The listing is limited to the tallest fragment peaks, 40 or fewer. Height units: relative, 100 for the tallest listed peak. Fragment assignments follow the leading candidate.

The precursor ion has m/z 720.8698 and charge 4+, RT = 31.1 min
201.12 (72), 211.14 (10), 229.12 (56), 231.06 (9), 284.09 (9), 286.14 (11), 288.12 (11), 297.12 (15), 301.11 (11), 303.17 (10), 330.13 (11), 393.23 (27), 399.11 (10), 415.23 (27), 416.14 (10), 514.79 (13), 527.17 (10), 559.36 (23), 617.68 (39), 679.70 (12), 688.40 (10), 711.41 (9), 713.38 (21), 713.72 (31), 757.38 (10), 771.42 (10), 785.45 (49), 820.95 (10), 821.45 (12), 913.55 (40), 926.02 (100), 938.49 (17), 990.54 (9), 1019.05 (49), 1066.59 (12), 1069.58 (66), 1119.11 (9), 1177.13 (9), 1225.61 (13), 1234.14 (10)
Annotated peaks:
559.36 → y(5)
688.40 → y(6) +E
785.45 → y(7) +P
393.23 → y(7)^2
913.55 → y(8) +K
514.79 → y(9)^2 +D
771.42 → y(13)^2
820.95 → y(14)^2 +V
926.02 → y(16)^2 +PL
617.68 → y(16)^3
990.54 → y(17)^2 +E
1019.05 → y(18)^2 +G
679.70 → y(18)^3
1069.58 → y(19)^2 +T
713.38 → y(19)^3
1119.11 → y(20)^2 +V
1234.14 → y(22)^2 +DD
229.12 → b(2) +VE
286.14 → b(3) +G
201.12 → a(2)
211.14 → internal-PL
231.06 → internal-DD
288.12 → internal-TGE
301.11 → internal-GQD
330.13 → internal-DDV
416.14 → internal-GQDD
713.72 → y(19)^3 13C
821.45 → y(14)^2 13C
Peptide matches:
1. VEGQDDVTGEPLVIREDDKPETVLAR	0.99
Mods: none; Chemical formula: C122H202N34O46; Theoretical neutral mass: 2879.4512 Da; Precursor error: -0.4 ppm; Bonds covered: 15 of 25; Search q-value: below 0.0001; Organism: Aliivibrio salmonicida; Neutral mass: 2879.450 Da; Residues the ladder does not order: V1-E2, P11-L12, I14-D17, T22-R26

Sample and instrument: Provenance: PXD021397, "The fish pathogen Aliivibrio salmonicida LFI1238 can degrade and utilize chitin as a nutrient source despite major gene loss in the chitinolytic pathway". In terms of species, the sample is from Aliivibrio salmonicida LFI1238. Experimental condition: strain: LFI1238; medium: minimal medium with 1% beta-chitin as sole carbon source; time: mid-exponential phase. Digestion protease: trypsin. The fragmentation method was HCD, and the measurements were made on Q Exactive.